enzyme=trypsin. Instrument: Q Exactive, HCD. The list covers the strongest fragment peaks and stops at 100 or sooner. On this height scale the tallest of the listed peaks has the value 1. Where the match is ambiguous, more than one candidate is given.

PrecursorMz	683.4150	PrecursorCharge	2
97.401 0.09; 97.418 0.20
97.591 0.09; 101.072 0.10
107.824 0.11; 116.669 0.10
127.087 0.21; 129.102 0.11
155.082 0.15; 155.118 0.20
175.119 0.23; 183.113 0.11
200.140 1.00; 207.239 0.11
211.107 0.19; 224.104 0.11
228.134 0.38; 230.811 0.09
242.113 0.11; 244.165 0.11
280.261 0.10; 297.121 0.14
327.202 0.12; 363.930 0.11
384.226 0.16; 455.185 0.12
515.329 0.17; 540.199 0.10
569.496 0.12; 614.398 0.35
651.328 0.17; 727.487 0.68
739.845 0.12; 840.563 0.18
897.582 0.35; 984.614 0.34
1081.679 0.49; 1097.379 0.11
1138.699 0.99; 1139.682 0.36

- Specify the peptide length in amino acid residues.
  13 residues.

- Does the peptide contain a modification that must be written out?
  No modifications to list.

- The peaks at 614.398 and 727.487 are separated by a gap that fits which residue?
  The gap is 113.089, which matches leucine or isoleucine (L/I), residue mass 113.084.

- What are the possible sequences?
  NIGPSGILVNIIR (99%)

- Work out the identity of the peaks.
  127.087 int GP-CO, 155.082 int GP, 175.119 y1, 200.140 a2, 211.107 b2-NH3, 224.104 int GPS-H2O, 228.134 b2, 242.113 int GPS, 327.202 int LVN, 515.329 y4, 614.398 y5, 727.487 y6, 840.563 y7, 897.582 y8, 984.614 y9, 1081.679 y10, 1138.699 y11

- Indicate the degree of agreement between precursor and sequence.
  From the calculated m/z, 683.4143, an error of +1.1 ppm follows.

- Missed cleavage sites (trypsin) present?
  It has none.

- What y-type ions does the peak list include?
  y1, y4, y5, y6, y7, y8, y9, y10 and y11.